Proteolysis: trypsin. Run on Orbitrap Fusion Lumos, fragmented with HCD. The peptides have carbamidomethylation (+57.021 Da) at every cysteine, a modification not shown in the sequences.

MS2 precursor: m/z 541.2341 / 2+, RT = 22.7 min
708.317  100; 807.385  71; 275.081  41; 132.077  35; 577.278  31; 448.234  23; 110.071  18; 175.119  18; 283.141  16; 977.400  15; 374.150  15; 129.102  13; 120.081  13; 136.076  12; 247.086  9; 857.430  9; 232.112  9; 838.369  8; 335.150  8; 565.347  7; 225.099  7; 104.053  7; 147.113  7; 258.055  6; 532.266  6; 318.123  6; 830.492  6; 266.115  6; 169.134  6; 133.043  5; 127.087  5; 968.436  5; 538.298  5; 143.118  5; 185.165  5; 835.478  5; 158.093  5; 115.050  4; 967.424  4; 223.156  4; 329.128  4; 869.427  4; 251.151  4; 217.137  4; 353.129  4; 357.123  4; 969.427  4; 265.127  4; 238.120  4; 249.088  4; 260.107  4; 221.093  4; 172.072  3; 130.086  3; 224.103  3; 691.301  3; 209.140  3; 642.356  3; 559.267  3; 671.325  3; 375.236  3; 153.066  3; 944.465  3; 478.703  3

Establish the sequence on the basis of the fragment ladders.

The precursor ion at m/z 541.2341 carries charge 2+, so its neutral mass is 1080.454 Da.

y-ion series, C-terminus onward, starting at 19.018 (water plus a proton):
y1 175.119: +156.101 = R
y2 335.150: +160.031 = C(+57.02)
y3 448.234: +113.084 = L/I
y4 577.278: +129.044 = E
y5 708.317: +131.039 = M
y6 807.385: +99.068 = V
y7 967.424: +160.039 = C(+57.02)
Step from the last y ion to MH+: 114.04 = N

From a start of one proton (1.007), the b ions read from the N-terminal end:
b2 275.081: +274.074 = a mass that would fit C(+57.02) + N
b3 374.150: +99.069 = V

The matched sequence, NCVMELCR, has a theoretical mass of 1080.451 Da. The masses do not tell L from I, so that choice is not read from the ladders.

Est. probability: 99%
Annotation: 104.053 -> imm. M | 133.043 -> imm. C(cam) | 158.093 -> y1-NH3 | 175.119 -> y1 | 232.112 -> internal CV-CO | 247.086 -> a2 | 258.055 -> b2-NH3 | 260.107 -> internal CV | 275.081 -> b2 | 318.123 -> y2-NH3 | 335.150 -> y2 | 357.123 -> b3-NH3 | 374.150 -> b3 | 448.234 -> y3 | 559.267 -> y4-H2O | 577.278 -> y4 | 708.317 -> y5 | 807.385 -> y6 | 967.424 -> y7